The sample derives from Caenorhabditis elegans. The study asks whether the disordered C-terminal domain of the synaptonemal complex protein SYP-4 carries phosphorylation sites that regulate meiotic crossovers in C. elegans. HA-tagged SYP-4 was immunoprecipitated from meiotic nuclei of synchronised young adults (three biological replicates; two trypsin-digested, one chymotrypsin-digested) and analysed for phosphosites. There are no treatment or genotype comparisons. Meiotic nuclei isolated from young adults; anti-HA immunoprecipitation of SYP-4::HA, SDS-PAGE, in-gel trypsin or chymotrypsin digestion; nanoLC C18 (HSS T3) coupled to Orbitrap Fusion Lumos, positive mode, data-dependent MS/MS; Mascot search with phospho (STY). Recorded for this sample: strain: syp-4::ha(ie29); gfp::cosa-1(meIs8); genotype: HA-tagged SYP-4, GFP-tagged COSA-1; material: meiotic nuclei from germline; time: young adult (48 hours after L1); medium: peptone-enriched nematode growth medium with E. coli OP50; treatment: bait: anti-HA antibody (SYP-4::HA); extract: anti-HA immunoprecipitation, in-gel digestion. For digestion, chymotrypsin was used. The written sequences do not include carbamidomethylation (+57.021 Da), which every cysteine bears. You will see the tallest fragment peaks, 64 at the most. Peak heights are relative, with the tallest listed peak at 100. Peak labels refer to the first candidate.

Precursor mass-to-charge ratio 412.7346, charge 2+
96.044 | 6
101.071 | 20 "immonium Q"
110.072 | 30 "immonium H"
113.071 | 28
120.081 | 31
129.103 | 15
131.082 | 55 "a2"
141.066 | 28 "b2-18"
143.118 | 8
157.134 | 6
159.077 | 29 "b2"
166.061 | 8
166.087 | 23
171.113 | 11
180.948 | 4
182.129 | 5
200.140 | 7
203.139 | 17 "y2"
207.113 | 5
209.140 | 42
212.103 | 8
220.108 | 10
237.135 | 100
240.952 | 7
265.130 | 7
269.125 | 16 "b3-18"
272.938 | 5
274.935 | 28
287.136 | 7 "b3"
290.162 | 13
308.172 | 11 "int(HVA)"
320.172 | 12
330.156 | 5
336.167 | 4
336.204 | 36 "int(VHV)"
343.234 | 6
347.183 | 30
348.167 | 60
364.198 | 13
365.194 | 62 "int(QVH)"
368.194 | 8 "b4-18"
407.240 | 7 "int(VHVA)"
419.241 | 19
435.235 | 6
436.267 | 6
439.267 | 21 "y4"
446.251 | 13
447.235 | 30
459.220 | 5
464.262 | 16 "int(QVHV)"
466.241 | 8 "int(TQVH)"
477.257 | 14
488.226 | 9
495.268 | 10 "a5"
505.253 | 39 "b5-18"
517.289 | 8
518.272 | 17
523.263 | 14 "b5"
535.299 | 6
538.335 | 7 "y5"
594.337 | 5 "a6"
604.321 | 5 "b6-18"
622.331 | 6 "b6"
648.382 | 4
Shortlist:
1. GTQVHVAL 99%
Intensity explained: 42%
Backbone bonds with an ion: 5 of 7
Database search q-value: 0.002
Neutral mass: 823.455 Da